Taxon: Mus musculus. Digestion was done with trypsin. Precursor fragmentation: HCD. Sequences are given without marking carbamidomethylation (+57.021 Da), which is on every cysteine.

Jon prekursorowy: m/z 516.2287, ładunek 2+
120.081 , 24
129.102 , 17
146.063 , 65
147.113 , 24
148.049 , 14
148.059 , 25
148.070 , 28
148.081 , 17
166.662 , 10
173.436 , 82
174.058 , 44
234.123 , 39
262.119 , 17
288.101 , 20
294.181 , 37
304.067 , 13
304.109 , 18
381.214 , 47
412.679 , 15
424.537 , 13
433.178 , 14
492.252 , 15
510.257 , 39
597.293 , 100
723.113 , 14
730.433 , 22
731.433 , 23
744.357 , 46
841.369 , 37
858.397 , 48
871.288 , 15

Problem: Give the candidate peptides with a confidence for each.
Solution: [Acetyl]-MNFSESFK (prob. 99%)

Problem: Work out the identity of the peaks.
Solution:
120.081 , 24 imm F
129.102 , 17 y1-H2O
146.063 , 65 a1
147.113 , 24 y1
148.049 , 14 unassigned
148.059 , 25 unassigned
148.070 , 28 unassigned
148.081 , 17 unassigned
166.662 , 10 unassigned
173.436 , 82 unassigned
174.058 , 44 b1
234.123 , 39 NF-CO internal
262.119 , 17 NF internal
288.101 , 20 b2
294.181 , 37 y2
304.067 , 13 unassigned
304.109 , 18 unassigned
381.214 , 47 y3
412.679 , 15 unassigned
424.537 , 13 unassigned
433.178 , 14 unassigned
492.252 , 15 y4-H2O
510.257 , 39 y4
597.293 , 100 y5
723.113 , 14 unassigned
730.433 , 22 unassigned
731.433 , 23 unassigned
744.357 , 46 y6
841.369 , 37 y7-NH3
858.397 , 48 y7
871.288 , 15 unassigned

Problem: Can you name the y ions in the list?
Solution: y1, y2, y3, y4, y5, y6 and y7.

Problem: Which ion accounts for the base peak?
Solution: For m/z 597.293, the assignment is y5: the last 5 residues (SESFK), charge 1+.

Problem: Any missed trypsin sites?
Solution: Count: 0.